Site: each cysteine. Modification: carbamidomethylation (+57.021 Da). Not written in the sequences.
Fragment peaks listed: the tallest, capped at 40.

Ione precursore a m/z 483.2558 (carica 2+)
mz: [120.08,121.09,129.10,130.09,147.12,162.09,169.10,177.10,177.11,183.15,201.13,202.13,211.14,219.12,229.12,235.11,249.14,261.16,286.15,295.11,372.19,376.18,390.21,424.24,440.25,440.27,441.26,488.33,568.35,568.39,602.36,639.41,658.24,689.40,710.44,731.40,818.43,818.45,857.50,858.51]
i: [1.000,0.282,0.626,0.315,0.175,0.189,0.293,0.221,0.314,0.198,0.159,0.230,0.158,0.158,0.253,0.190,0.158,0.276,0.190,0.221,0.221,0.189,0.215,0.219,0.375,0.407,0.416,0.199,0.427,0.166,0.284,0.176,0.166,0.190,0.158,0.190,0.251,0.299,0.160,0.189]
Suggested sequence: FSENSLLR
P(correct): 0.95
Other contenders: none in contention
Mass error: -0.8 ppm
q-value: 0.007
Protein match: Dynein regulatory complex protein 10 (Iqcd, Q9D3V1)
Organism: Mus musculus
Peak assignments:
mz,ion
120.08,F immonium
602.36,y5
818.43,y7
488.33,y4
235.11,b2
731.40,y6

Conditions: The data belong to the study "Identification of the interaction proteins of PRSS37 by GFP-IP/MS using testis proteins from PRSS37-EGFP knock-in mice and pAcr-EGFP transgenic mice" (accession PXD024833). Sample: Mus musculus. The study seeks interaction partners of the testis serine protease PRSS37. GFP immunoprecipitations from testis lysates of PRSS37-EGFP knock-in heterozygous mice (three) were compared with those from pAcr-EGFP transgenic mice (three), which served as negative controls for nonspecific binding to anti-GFP beads. The proteins underwent trypsin digestion. Instrument of acquisition: TripleTOF 5600.